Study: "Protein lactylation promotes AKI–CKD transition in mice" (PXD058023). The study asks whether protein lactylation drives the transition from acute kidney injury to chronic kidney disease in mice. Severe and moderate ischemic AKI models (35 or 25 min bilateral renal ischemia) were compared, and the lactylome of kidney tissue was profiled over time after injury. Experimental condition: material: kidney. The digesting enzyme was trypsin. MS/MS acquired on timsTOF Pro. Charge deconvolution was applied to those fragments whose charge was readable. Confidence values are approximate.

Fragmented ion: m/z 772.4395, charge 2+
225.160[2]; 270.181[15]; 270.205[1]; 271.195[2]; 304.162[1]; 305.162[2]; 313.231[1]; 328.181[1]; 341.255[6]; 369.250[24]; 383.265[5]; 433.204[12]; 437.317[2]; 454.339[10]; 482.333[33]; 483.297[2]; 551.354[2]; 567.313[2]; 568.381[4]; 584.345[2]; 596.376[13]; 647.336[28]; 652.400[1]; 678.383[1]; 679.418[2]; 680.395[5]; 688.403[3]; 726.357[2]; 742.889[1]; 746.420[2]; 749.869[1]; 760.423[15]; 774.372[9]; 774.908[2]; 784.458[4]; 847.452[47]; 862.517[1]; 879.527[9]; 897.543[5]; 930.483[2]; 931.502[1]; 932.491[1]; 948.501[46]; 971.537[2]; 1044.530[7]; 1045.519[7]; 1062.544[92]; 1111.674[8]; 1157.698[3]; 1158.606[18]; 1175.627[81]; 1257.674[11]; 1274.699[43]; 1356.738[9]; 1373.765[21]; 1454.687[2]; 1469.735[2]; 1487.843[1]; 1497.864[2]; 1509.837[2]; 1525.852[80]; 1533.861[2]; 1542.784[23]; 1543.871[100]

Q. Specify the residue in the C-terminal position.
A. Arginine [R].

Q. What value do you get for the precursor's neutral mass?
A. It comes to 1542.864 Da, via (m/z − 1.00728) × 2.

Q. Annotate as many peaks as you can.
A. {"b3": 270.181, "y2": 304.162, "a4": 341.255, "b4": 369.250, "y3": 433.204, "a5": 454.339, "b5": 482.333, "a6": 568.381, "b6": 596.376, "y4": 647.336, "y11-H2O^2+": 678.383, "b7-H2O": 679.418, "b7-NH3": 680.395, "y5": 760.423, "b8": 784.458, "y6": 847.452, "b9-H2O": 879.527, "b9": 897.543, "y7-H2O": 930.483, "y7": 948.501, "y8-H2O": 1044.530, "y8-NH3": 1045.519, "y8": 1062.544, "b10": 1111.674, "y9-NH3": 1158.606, "y9": 1175.627, "y10-NH3": 1257.674, "y10": 1274.699, "y11-NH3": 1356.738, "y11": 1373.765, "parent": 1543.871}

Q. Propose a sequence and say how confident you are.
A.
* GIVVLNTSLK(hib)EER: 90%

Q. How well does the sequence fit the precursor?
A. The m/z should be 772.4381 in theory, so the error is +1.8 ppm.

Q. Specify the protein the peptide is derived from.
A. Aldo-keto reductase family 1 member C21 (Akr1c21, Q91WR5), residues 264 to 276.

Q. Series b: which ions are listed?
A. b3, b4, b5, b6, b8, b9 and b10.